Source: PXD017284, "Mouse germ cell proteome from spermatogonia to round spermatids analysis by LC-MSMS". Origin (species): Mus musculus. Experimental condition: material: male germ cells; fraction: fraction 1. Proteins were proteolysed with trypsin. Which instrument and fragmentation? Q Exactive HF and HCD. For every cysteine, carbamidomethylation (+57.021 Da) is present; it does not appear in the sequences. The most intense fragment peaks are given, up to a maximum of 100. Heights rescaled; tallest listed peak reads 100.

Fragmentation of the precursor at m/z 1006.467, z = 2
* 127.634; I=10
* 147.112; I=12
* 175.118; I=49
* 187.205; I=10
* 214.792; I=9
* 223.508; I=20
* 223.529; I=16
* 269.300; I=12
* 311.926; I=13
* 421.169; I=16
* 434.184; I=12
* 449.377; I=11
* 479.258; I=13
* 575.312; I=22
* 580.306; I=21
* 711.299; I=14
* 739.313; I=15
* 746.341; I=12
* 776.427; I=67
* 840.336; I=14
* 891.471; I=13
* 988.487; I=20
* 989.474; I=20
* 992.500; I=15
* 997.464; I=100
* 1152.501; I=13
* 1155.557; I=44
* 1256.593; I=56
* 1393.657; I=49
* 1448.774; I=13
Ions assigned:
175.118,y1+
575.312,y5+
739.313,b6-NH3+
840.336,b7-NH3+
891.471,y8+
992.500,y9+
997.464,precursor-H2O++
1155.557,y10+
1256.593,y11+
1393.657,y12+
Call: QPETYHTYTTNTPTTTR, good, 90%
Mods: none
Calculated monoisotopic mass: 2010.9283 Da
Share of listed intensity explained: 53%
Bond coverage: 7 of 16
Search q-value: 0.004
From protein: Host cell factor 1 (Hcfc1, Q61191)
Position in protein: 1232-1248
Order not fixed by the main ion series: Q1-Y5, T10-T12, P13-T16